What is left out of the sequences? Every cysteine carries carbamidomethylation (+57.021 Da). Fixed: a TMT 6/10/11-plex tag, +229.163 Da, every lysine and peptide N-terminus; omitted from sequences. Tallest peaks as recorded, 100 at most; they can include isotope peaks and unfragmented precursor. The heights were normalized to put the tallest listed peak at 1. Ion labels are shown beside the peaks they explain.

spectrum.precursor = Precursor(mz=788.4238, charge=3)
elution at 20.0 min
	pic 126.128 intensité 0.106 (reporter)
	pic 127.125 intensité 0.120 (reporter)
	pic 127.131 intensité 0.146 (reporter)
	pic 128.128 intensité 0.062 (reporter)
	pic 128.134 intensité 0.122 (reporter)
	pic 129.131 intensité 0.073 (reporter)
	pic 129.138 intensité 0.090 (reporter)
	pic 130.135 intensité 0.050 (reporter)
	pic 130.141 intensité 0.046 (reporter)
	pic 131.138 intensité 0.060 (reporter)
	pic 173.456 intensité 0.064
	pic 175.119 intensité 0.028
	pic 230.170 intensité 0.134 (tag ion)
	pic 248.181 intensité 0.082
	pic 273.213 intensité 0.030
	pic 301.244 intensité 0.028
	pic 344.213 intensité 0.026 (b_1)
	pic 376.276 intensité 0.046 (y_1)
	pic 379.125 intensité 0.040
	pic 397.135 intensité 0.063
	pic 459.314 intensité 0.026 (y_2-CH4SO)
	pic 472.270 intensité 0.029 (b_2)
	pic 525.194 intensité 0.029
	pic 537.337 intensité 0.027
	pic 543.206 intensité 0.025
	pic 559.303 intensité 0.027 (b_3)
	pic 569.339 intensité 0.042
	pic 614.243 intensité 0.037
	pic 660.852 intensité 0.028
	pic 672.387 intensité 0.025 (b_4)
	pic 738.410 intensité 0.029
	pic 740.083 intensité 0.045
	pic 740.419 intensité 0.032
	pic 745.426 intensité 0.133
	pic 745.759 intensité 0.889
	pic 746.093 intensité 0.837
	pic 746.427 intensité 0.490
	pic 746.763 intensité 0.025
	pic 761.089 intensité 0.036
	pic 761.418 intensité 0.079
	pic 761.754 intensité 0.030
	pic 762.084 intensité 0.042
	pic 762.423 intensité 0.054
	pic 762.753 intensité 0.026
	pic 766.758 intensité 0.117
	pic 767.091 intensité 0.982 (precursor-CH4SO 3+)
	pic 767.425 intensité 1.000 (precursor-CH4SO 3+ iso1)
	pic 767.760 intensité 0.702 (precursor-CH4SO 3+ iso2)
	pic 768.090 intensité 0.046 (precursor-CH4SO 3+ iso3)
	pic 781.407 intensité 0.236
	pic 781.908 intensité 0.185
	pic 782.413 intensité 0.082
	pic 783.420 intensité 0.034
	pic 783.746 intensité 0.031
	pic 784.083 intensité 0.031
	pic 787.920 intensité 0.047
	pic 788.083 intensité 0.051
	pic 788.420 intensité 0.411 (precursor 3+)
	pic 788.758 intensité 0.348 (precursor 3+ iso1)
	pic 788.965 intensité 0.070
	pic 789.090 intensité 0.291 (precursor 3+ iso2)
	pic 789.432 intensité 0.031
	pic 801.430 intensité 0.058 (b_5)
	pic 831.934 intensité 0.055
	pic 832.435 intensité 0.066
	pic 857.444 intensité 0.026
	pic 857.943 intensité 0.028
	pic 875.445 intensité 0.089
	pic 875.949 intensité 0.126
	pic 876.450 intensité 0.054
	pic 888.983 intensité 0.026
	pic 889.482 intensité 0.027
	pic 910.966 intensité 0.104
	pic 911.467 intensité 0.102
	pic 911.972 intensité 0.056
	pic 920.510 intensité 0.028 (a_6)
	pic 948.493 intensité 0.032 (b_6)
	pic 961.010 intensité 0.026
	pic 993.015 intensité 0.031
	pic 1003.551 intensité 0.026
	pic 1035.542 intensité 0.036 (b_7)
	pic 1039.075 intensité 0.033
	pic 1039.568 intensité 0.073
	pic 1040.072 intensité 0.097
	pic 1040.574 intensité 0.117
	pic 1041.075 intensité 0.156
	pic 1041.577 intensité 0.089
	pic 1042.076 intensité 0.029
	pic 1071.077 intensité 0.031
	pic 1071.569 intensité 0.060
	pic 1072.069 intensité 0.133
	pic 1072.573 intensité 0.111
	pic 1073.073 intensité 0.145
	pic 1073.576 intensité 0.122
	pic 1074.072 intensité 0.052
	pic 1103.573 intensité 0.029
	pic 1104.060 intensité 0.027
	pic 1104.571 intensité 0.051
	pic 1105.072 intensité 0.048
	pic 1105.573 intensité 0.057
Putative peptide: NQSLEFSTM(+15.99)KAEM(+15.99)K
Probability correct: 0.90
PTMs: oxidation on M9 and oxidation on M13
Molecular formula: C93[13C]12H174N21[15N]3O32S2
Theoretical neutral mass: 2362.2481 Da
Mass error: +0.6 ppm
Intensity explained: 44%
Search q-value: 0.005
From protein: A-kinase anchor protein 4 (AKAP4, Q5JQC9)
Residues: 462-475
Residues the ladder does not order: T8-M13

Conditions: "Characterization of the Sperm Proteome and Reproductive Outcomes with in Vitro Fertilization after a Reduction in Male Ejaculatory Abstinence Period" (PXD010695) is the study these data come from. Sample: Homo sapiens. Protease used: trypsin. Spectra were acquired by HCD fragmentation; the instrument was Orbitrap Fusion.